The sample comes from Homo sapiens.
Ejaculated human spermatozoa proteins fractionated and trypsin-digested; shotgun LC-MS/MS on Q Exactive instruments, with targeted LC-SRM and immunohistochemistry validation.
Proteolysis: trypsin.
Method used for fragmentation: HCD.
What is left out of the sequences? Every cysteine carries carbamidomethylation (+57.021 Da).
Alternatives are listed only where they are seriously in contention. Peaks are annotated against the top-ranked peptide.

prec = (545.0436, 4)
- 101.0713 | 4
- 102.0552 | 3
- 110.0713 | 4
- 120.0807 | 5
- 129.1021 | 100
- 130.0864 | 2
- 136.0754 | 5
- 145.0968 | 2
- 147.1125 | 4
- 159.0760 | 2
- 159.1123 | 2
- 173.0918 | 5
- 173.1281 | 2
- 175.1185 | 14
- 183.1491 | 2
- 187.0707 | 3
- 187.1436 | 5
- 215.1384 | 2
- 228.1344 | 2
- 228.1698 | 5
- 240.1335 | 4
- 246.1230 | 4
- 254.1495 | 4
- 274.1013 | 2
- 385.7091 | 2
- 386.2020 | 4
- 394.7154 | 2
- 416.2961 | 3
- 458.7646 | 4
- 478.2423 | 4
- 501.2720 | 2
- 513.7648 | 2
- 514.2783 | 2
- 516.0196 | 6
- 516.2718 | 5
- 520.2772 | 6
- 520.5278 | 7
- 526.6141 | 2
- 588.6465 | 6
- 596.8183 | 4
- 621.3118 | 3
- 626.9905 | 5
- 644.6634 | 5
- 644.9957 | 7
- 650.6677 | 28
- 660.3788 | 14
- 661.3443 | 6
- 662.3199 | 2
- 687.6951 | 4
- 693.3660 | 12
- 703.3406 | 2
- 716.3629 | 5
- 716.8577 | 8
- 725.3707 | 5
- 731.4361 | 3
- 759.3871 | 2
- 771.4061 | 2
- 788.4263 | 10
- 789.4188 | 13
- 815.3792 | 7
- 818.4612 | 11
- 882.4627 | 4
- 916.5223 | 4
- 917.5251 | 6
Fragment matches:
101.07: immonium Q
102.06: immonium E
120.08: immonium F
159.08: int. AN(+0.98)-CO
175.12: y1
187.07: int. AN(+0.98)
228.17: b2
274.10: int. AN(+0.98)S
385.71: y6-H2O^2
386.20: y6-NH3^2
394.72: y6^2
416.30: y3
458.76: y7^2
501.27: b5
514.28: y8-H2O^2
520.28: y17^4
520.53: y17^4 13C
526.61: y12^3
588.65: y14^3
596.82: y9^2
626.99: y15^3
650.67: y16^3
661.34: y10^2
693.37: y17^3
716.36: y11-H2O^2
716.86: y11-NH3^2
725.37: y11^2
771.41: y6-NH3
788.43: y6
789.42: y12^2
882.46: y14^2
916.52: y7
Call: VKAN(+0.98)SVKQEFEKQDELKR
Confidence: high, 99%
Mods: deamidation on N4; Formula: C94H157N27O32; Organism: Homo sapiens